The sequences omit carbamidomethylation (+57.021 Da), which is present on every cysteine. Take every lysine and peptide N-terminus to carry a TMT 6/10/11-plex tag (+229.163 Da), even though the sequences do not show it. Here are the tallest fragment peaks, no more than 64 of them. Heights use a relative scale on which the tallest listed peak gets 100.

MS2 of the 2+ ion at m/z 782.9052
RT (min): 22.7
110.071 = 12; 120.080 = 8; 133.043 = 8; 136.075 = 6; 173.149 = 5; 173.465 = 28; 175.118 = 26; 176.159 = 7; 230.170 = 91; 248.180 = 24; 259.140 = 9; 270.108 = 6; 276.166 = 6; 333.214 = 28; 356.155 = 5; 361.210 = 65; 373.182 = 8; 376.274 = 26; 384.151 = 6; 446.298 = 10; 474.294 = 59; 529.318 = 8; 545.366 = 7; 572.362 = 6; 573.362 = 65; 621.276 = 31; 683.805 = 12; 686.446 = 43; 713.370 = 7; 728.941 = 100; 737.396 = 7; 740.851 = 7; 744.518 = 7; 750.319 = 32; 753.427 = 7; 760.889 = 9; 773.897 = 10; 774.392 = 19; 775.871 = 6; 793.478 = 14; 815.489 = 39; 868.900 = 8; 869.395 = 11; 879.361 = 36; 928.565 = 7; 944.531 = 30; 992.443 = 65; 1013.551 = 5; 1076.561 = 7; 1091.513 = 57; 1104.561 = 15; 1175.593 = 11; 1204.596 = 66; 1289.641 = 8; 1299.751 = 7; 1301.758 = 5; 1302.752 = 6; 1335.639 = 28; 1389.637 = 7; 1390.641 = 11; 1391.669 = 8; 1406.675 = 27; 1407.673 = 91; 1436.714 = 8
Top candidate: MLVIEECANTR
Match confidence: 0.99
Not ruled out: none
Modifications: only the fixed ones; Molecular formula: C62[13C]4H114N17[15N]O21S2; Calculated monoisotopic mass: 1563.7952 Da; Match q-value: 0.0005; Organism: Chaetomium thermophilum; Measured neutral mass: 1563.796 Da
Interpreted peaks:
110.071 = 12 = unassigned; 120.080 = 8 = unassigned; 133.043 = 8 = immonium C(cam); 136.075 = 6 = unassigned; 173.149 = 5 = unassigned; 173.465 = 28 = unassigned; 175.118 = 26 = y1; 176.159 = 7 = unassigned; 230.170 = 91 = tag ion; 248.180 = 24 = unassigned; 259.140 = 9 = y2-17; 270.108 = 6 = unassigned; 276.166 = 6 = y2; 333.214 = 28 = a1; 356.155 = 5 = unassigned; 361.210 = 65 = b1; 373.182 = 8 = y3-17; 376.274 = 26 = unassigned; 384.151 = 6 = unassigned; 446.298 = 10 = a2; 474.294 = 59 = b2; 529.318 = 8 = unassigned; 545.366 = 7 = a3; 572.362 = 6 = unassigned; 573.362 = 65 = b3; 621.276 = 31 = y5; 683.805 = 12 = unassigned; 686.446 = 43 = b4; 713.370 = 7 = unassigned; 728.941 = 100 = unassigned; 737.396 = 7 = unassigned; 740.851 = 7 = unassigned; 744.518 = 7 = unassigned; 750.319 = 32 = y6; 753.427 = 7 = unassigned; 760.889 = 9 = unassigned; 773.897 = 10 = parent-18(2+); 774.392 = 19 = parent-17(2+); 775.871 = 6 = unassigned; 793.478 = 14 = unassigned; 815.489 = 39 = b5; 868.900 = 8 = unassigned; 869.395 = 11 = unassigned; 879.361 = 36 = y7; 928.565 = 7 = unassigned; 944.531 = 30 = b6; 992.443 = 65 = y8; 1013.551 = 5 = unassigned; 1076.561 = 7 = a7; 1091.513 = 57 = y9; 1104.561 = 15 = b7; 1175.593 = 11 = b8; 1204.596 = 66 = y10; 1289.641 = 8 = b9; 1299.751 = 7 = unassigned; 1301.758 = 5 = unassigned; 1302.752 = 6 = unassigned; 1335.639 = 28 = unassigned; 1389.637 = 7 = unassigned; 1390.641 = 11 = unassigned; 1391.669 = 8 = unassigned; 1406.675 = 27 = unassigned; 1407.673 = 91 = unassigned; 1436.714 = 8 = unassigned

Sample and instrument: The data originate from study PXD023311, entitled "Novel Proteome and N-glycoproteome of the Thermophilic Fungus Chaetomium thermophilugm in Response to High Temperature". Source organism: Thermochaetoides thermophila. Conditions of this sample: strain: CGMCC 3.17990; material: mycelium; medium: CCM medium; time: 3 days growth; temperature: 30, 50 and 55 °C mixed in one TMT set; fraction: 16. The enzyme used for digestion was trypsin. The measurements used Q Exactive Plus as the mass spectrometer and HCD for fragmentation.